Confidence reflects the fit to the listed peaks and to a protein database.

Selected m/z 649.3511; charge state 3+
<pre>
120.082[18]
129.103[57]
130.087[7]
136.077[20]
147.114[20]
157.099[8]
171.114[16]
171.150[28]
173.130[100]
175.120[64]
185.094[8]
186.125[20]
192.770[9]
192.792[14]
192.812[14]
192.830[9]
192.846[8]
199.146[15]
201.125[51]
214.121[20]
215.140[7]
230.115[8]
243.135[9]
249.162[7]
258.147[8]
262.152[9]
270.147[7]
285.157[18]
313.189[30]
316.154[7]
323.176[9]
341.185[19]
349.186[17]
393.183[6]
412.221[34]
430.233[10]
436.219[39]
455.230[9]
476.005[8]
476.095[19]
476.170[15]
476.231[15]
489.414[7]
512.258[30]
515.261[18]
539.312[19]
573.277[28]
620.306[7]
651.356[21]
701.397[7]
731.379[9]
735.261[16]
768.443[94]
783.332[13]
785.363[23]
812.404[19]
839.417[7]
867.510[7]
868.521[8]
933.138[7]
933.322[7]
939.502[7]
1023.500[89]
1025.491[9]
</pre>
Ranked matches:
  VVNVANVGAVPSGQDNIHR (0.90)
Chemical formula: C82H136N28O27 | Monoisotopic mass: 1945.0130 Da | Precursor error: +9.5 ppm | Protein: AP-3 complex subunit beta-1 (AP3B1, O00203) | Precursor neutral mass: 1945.031 Da
What each peak is:
| m/z | ion |
|---|---|
| 171.15 | a2 |
| 175.12 | y1 |
| 199.15 | b2 |
| 285.16 | internal NVA |
| 313.19 | b3 |
| 341.19 | internal VPSG |
| 512.26 | y9++ |
| 539.31 | y4 |
| 839.42 | y7 |
| 1023.50 | y9 |

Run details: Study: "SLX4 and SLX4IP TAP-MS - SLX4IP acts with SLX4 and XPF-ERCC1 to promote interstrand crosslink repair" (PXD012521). Species of origin: Homo sapiens. Sample conditions: strain: HEK293T; material: cells; treatment: untreated; extract: tandem affinity purification (streptavidin and S-protein beads). Protease: trypsin. The measurements used Q Exactive as the mass spectrometer and HCD for fragmentation.